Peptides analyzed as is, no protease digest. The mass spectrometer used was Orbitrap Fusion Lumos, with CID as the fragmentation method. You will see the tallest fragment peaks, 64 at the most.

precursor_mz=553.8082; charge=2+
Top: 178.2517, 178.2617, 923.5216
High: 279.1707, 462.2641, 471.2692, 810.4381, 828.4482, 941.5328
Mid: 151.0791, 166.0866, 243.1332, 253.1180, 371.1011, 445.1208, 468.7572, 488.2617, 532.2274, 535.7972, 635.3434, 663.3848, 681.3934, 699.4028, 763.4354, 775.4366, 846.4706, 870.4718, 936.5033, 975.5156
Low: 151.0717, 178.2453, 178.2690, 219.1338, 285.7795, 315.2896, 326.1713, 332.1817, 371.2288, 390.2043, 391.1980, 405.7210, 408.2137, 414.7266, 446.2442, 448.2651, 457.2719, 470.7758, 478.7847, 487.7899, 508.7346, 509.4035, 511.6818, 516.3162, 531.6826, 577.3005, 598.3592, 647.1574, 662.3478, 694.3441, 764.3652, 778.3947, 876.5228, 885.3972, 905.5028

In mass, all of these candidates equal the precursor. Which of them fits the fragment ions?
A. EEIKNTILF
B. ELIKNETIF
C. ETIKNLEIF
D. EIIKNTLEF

Candidate C.

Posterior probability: 99%
Peak identities: {"166.0866": "y1", "243.1332": "int. LE", "279.1707": "y2", "326.1713": "b3-H2O", "390.2043": "y3-H2O", "405.7210": "b7-H2O^2+", "408.2137": "y3", "414.7266": "b7^2+", "462.2641": "b8-H2O^2+", "471.2692": "b8^2+", "635.3434": "y5", "681.3934": "b6-H2O", "699.4028": "b6", "763.4354": "y6", "810.4381": "b7-H2O", "828.4482": "b7", "876.5228": "y7", "923.5216": "b8-H2O", "941.5328": "b8"}